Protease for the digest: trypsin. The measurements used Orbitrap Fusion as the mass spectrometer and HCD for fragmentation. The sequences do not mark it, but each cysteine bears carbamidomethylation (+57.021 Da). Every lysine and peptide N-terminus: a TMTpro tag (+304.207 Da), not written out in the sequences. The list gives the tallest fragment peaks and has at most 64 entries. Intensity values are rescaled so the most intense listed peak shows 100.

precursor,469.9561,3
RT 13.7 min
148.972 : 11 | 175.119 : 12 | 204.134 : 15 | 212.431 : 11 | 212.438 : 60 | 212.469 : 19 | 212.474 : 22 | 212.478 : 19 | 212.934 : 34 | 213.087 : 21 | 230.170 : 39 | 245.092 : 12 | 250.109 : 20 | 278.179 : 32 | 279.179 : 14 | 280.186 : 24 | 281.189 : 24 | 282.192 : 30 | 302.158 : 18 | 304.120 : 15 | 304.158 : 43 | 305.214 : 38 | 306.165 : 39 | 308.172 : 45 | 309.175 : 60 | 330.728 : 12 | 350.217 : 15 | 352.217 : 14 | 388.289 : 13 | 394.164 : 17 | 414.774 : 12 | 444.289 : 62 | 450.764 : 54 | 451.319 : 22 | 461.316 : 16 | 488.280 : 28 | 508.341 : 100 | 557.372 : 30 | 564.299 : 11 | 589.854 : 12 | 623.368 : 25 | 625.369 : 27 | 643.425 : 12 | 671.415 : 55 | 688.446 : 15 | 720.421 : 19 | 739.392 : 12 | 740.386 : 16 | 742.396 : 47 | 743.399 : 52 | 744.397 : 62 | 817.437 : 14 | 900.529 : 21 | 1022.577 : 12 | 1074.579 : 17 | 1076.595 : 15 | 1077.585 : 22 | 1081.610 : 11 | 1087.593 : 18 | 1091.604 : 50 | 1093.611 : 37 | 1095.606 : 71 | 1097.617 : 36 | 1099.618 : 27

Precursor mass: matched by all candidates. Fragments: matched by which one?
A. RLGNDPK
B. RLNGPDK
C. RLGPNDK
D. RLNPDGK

Option D.

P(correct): 99%
Matched peaks: 305.214 -> cleaved tag, 450.764 -> b5++, 451.319 -> y1, 461.316 -> b1, 508.341 -> y2, 557.372 -> b2-NH3, 623.368 -> y3, 671.415 -> b3-NH3, 688.446 -> b3, 720.421 -> y4, 817.437 -> y5-NH3, 900.529 -> b5